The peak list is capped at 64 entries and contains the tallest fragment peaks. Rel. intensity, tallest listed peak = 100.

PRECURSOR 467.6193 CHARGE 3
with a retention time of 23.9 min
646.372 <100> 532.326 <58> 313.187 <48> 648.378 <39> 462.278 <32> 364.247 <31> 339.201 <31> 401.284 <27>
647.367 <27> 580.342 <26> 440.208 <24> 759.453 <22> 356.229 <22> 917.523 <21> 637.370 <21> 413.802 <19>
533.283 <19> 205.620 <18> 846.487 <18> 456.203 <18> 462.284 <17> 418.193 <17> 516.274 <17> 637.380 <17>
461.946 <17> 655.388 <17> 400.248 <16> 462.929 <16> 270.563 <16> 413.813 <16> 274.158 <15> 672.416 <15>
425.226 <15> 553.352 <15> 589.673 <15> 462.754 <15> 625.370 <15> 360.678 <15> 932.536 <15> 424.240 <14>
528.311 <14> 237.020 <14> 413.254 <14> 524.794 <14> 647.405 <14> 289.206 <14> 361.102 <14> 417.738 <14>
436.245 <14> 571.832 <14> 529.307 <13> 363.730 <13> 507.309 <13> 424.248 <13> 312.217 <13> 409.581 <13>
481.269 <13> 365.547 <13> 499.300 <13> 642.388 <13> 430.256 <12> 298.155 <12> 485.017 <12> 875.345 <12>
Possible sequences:
#1 KLNKASINMLRI (firm, 99%)
Modifications: none; Elemental formula: C61H113N19O16S; Error: +1.9 ppm; Share of listed intensity explained: 35%; Bond coverage: 8 of 11; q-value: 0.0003; Protein: Large ribosomal subunit protein uL30 (Rpl7, P14148); Position in protein: 146-157
Peak assignments:
646.372 <100>(y5) 532.326 <58>(y4) 313.187 <48>(b6-NH3 2+) 648.378 <39>(none) 462.278 <32>(none) 364.247 <31>(none) 339.201 <31>(b3-NH3) 401.284 <27>(y3)
647.367 <27>(none) 580.342 <26>(y10 2+) 440.208 <24>(none) 759.453 <22>(y6) 356.229 <22>(b3) 917.523 <21>(y8) 637.370 <21>(none) 413.802 <19>(none)
533.283 <19>(none) 205.620 <18>(none) 846.487 <18>(y7) 456.203 <18>(none) 462.284 <17>(parent-NH3 3+ iso1) 418.193 <17>(none) 516.274 <17>(none) 637.380 <17>(none)
461.946 <17>(parent-NH3 3+) 655.388 <17>(none) 400.248 <16>(none) 462.929 <16>(none) 270.563 <16>(none) 413.813 <16>(none) 274.158 <15>(none) 672.416 <15>(none)
425.226 <15>(none) 553.352 <15>(none) 589.673 <15>(none) 462.754 <15>(none) 625.370 <15>(b6-NH3) 360.678 <15>(none) 932.536 <15>(none) 424.240 <14>(none)
528.311 <14>(none) 237.020 <14>(none) 413.254 <14>(none) 524.794 <14>(none) 647.405 <14>(none) 289.206 <14>(none) 361.102 <14>(none) 417.738 <14>(none)
436.245 <14>(none) 571.832 <14>(none) 529.307 <13>(none) 363.730 <13>(none) 507.309 <13>(none) 424.248 <13>(none) 312.217 <13>(none) 409.581 <13>(none)
481.269 <13>(none) 365.547 <13>(none) 499.300 <13>(none) 642.388 <13>(b6) 430.256 <12>(none) 298.155 <12>(none) 485.017 <12>(none) 875.345 <12>(none)

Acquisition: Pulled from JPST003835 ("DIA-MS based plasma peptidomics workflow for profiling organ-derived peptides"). Sample from Mus musculus. Sample details: material: pancreas; extract: endogenous peptide extract. Prep note: protease digestion skipped. The measurements were made on timsTOF HT.